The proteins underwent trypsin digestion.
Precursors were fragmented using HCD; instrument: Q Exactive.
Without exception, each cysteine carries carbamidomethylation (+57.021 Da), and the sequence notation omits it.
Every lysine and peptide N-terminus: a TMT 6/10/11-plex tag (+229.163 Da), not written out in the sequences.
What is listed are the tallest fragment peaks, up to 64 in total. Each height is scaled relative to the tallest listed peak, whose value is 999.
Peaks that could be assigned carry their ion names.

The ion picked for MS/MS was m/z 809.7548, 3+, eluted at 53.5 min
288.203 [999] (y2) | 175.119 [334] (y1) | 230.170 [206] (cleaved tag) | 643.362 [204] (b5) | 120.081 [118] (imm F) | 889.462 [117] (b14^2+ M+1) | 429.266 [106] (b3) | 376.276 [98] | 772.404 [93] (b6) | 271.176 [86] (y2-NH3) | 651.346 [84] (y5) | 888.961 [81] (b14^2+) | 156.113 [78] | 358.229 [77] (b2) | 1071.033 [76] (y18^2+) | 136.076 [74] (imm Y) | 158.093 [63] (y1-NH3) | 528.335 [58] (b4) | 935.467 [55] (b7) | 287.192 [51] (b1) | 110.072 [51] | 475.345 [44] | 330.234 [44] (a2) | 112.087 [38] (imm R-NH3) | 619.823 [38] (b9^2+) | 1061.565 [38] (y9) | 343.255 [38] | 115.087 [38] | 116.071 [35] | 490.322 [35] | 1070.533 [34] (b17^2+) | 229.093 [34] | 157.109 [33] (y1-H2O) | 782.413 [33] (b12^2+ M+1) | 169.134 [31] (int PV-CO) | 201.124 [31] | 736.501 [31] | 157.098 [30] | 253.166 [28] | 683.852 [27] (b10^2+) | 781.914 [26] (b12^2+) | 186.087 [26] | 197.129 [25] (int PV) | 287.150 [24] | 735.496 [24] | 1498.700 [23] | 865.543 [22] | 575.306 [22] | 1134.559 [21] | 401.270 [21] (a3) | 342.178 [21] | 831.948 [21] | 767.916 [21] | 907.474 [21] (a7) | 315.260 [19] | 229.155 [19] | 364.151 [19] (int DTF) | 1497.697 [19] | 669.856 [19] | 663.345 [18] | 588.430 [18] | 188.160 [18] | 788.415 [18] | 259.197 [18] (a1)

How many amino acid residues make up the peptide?
Residues: 19.

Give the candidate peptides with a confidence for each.
GAAVDEYFRQPVVDTFDIR
P(correct): 0.99
Not ruled out: n/a